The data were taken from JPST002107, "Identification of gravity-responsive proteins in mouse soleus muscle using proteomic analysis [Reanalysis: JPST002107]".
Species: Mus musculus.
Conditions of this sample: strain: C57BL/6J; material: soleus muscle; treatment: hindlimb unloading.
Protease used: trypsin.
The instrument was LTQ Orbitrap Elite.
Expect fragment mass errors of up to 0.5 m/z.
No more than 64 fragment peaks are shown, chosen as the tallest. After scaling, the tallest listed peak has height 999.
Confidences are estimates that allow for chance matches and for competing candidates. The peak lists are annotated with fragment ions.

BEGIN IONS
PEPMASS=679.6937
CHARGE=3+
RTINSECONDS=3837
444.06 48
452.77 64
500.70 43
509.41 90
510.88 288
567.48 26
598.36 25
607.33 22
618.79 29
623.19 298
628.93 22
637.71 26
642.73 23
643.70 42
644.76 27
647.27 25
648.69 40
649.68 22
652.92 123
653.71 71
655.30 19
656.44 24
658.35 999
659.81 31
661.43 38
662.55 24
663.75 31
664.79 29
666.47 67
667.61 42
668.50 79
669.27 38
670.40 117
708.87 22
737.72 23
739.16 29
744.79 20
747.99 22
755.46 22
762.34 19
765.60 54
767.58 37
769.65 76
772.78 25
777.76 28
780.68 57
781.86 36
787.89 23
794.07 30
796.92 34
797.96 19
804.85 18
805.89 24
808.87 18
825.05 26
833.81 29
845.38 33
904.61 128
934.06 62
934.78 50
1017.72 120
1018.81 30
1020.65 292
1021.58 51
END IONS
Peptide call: no reliable match